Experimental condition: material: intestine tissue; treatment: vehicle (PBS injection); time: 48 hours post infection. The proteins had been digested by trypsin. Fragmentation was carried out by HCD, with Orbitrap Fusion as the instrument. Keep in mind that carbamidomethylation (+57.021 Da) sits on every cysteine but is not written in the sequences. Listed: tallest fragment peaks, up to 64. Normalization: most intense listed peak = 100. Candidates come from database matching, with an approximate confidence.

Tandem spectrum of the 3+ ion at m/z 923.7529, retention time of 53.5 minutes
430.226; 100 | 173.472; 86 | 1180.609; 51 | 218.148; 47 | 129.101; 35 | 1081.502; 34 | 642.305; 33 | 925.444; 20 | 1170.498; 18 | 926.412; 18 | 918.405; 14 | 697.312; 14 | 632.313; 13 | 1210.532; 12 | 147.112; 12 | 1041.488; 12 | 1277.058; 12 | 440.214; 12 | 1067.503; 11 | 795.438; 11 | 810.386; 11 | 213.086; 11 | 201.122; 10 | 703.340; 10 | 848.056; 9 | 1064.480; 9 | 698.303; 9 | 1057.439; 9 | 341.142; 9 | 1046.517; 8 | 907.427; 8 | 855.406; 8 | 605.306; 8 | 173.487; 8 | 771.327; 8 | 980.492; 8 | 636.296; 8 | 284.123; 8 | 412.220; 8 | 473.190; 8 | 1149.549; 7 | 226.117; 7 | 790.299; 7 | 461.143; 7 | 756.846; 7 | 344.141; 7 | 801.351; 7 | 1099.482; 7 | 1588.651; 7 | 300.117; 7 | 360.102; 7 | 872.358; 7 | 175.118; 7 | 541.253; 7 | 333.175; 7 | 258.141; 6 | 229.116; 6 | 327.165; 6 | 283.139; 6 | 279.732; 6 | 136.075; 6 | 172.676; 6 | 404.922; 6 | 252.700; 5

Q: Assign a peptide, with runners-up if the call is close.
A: {"IDDETDTKPEDWDKPENVPDPDAK": 0.99}

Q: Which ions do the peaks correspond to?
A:
129.10,y1-H2O
147.11,y1
201.12,a2
213.09,internal PD
218.15,y2
229.12,b2
284.12,internal PDA
333.18,y3
341.14,internal PEN
344.14,b3
360.10,internal DDE
412.22,y4-H2O
430.23,y4
473.19,b4
541.25,y10 2+
605.31,y11 2+
642.31,y6
771.33,internal PEDWDK
790.30,b7
855.41,y8
918.41,b8
926.41,y16 2+
1064.48,b18 2+
1081.50,y10
1170.50,b20 2+
1210.53,b21-NH3 2+